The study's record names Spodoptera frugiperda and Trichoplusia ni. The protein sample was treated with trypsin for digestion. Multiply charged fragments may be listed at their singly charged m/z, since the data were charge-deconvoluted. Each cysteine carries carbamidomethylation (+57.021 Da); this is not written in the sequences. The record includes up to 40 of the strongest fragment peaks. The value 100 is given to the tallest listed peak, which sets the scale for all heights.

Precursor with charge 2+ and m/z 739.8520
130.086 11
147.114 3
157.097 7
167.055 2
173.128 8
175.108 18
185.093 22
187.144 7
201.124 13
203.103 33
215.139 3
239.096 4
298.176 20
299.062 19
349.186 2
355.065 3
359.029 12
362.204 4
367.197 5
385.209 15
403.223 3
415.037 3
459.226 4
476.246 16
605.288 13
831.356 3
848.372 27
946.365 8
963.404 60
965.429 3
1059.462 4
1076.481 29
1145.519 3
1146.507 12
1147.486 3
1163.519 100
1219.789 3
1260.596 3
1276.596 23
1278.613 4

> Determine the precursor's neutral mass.
Neutral mass = 2 × (m/z − 1.00728) = 1477.689 Da.

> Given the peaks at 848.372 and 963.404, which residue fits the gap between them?
Gap: 115.032 | Match: aspartate (D) | Residue mass: 115.027

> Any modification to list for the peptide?
No modification to report.

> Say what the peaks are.
130.086: y1-17; 147.114: y1; 173.128: internal IS-28; 175.108: a2; 185.093: b2-18; 187.144: internal TI-28; 201.124: internal IS; 203.103: b2; 215.139: internal TI; 298.176: b3-18; 362.204: y3; 385.209: b4-18; 403.223: b4; 459.226: y4-17; 476.246: y4; 605.288: y5; 831.356: y7-17; 848.372: y7; 946.365: y8-17; 963.404: y8; 1059.462: y9-17; 1076.481: y9; 1145.519: y10-18; 1146.507: y10-17; 1163.519: y10; 1276.596: y11

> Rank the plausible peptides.
TTISLDNEENNTK, 99%